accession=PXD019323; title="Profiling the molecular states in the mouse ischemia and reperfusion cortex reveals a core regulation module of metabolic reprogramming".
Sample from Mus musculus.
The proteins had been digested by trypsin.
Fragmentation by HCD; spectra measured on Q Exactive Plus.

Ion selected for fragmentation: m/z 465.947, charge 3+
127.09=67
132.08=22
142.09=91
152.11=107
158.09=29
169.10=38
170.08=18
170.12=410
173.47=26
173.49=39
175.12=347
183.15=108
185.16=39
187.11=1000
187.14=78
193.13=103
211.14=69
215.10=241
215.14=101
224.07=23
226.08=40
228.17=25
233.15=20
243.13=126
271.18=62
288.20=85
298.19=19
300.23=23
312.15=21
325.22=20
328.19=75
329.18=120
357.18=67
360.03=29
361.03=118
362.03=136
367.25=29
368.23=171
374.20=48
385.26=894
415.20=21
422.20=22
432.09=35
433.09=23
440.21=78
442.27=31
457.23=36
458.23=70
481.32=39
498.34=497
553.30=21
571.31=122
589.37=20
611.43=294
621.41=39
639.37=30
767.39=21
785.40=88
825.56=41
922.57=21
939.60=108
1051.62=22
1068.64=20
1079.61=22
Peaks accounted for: 158.09 = y1-NH3, 175.12 = y1, 183.15 = int. LP-CO, 187.11 = a2, 193.13 = y3^2, 211.14 = int. LP, 215.10 = b2, 215.14 = int. LE-CO, 243.13 = int. LE, 271.18 = y2-NH3, 288.20 = y2, 328.19 = b3, 329.18 = int. NK(hib), 357.18 = int. LEN, 367.25 = y3-H2O, 368.23 = y3-NH3, 385.26 = y3, 442.27 = int. NK(hib)L, 457.23 = b4, 481.32 = y4-NH3, 498.34 = y4, 571.31 = int. LENK(hib), 611.43 = y5, 767.39 = b6-H2O, 785.40 = b6, 825.56 = y6, 922.57 = y7-NH3, 939.60 = y7, 1051.62 = y8-NH3, 1068.64 = y8
Proposed peptide: DVLENK(hib)LLPLR (good, 90%)
Modifications: hydroxyisobutyrylation on K6; Elemental formula: C63H110N16O19; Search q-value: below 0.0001